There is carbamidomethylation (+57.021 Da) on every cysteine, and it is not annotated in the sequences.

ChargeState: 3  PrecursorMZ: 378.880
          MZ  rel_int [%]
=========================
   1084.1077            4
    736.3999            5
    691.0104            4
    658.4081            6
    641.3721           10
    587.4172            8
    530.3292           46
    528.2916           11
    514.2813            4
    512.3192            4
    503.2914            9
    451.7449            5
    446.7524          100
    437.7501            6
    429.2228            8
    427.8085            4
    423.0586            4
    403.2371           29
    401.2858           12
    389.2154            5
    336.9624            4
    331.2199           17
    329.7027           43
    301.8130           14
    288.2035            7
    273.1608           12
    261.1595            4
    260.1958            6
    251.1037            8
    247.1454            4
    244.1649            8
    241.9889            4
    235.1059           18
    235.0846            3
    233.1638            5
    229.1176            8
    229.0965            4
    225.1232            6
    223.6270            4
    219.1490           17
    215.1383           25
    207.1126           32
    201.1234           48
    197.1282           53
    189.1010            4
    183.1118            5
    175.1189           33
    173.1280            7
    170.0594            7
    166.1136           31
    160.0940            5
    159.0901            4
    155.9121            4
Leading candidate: ELSFLVDRR, probability 0.99
Modifications: none | Molecular formula: C50H83N15O15 | From protein: Trigger factor (tig, O67358) | Organism: Aquifex aeolicus | Neutral mass: 1133.618 Da | Order taken from the database: none
Fragment ions:
- y7²⁺, 446.7524
- internal-LS, 201.1234
- y5²⁺, 329.7027
- y1, 175.1189
- internal-SF-CO, 207.1126
- y2²⁺, 166.1136
- y6²⁺, 403.2371
- a2, 215.1383
- internal-SF, 235.1059
- y2, 331.2199
- y4²⁺, 273.1608
- y4-NH3, 528.2916
- y5-NH3, 641.3721
- y8²⁺, 503.2914
- y3-NH3, 429.2228
- internal-LS-CO, 173.1280
- y7-H2O²⁺, 437.7501
- b2-H2O, 225.1232
- internal-LS-H2O, 183.1118
- internal-FL-CO, 233.1638
- y3²⁺, 223.6270
- internal-FL, 261.1595

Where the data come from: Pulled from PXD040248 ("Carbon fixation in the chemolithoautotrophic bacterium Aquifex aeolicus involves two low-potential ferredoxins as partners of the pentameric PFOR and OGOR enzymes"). The sample analysed here came from Aquifex aeolicus. Experimental condition: strain: VF5; material: cells; medium: SME mineral medium with thiosulfate under H2/CO2; time: late exponential phase; extract: total protein extract (5% SDS), S-Trap digestion. Protease used: trypsin. Acquisition: HCD on Q Exactive.